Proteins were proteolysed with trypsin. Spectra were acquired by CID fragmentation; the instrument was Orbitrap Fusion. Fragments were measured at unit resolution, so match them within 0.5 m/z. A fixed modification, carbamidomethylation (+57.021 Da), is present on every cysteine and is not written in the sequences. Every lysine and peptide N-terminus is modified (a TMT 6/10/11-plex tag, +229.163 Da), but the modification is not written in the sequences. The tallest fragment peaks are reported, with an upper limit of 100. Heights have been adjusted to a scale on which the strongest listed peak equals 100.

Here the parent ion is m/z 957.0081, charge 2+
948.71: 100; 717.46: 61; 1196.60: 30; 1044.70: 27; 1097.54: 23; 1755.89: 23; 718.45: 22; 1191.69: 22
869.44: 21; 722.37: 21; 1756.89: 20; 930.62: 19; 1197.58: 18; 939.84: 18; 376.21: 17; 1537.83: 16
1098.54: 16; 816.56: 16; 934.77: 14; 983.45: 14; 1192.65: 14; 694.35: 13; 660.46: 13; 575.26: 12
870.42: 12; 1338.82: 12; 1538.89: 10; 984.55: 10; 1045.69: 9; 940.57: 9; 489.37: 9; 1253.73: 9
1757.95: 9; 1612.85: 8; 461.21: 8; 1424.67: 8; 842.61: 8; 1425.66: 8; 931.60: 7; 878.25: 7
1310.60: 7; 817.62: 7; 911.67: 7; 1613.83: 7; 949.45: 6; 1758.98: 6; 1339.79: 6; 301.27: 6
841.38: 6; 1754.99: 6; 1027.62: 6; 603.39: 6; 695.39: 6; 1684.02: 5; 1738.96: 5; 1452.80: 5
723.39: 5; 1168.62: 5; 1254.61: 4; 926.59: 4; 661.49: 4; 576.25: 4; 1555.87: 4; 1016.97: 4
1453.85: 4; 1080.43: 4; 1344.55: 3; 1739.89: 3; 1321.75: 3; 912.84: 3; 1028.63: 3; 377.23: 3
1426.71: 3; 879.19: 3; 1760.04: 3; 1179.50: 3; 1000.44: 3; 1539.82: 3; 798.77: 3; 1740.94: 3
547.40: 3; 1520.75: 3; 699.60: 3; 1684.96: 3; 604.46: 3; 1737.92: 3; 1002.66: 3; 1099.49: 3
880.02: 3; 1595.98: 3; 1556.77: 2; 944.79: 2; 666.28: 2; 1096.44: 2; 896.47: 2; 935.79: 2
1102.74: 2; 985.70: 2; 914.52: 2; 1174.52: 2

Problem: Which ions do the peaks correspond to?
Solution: 376.21 [y1]; 489.37 [y2]; 603.39 [y3]; 660.46 [y4]; 717.46 [y5]; 816.56 [y6]; 930.62 [y7]; 1044.70 [y8]; 1191.69 [y9]; 1338.82 [y10]; 1452.80 [y11]; 1612.85 [y12]; 301.27 [b1]; 461.21 [b2]; 575.26 [b3]; 722.37 [b4]; 869.44 [b5]; 983.45 [b6]; 1097.54 [b7]; 1196.60 [b8]; 1253.73 [b9]; 1310.60 [b10]; 1424.67 [b11]; 1537.83 [b12]; 1027.62 [y8-NH3]; 1321.75 [y10-NH3]; 1080.43 [b7-NH3]; 1179.50 [b8-NH3]; 1520.75 [b12-NH3]; 547.40 [a3]; 694.35 [a4]; 841.38 [a5]; 1168.62 [a8]; 377.23 [y1 isotope]; 576.25 [b3 isotope]; 604.46 [y3 isotope]; 661.49 [y4 isotope]; 718.45 [y5 isotope]; 723.39 [b4 isotope]; 817.62 [y6 isotope]; 870.42 [b5 isotope]; 931.60 [y7 isotope]; 984.55 [b6 isotope]; 1028.63 [y8-NH3 isotope]; 1045.69 [y8 isotope]; 1098.54 [b7 isotope]; 1192.65 [y9 isotope]; 1197.58 [b8 isotope]; 1254.61 [b9 isotope]; 1339.79 [y10 isotope]; 1425.66 [b11 isotope]; 1453.85 [y11 isotope]; 1538.89 [b12 isotope]; 1613.83 [y12 isotope]

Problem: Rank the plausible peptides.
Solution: ACNFFNNVGGNLK, confident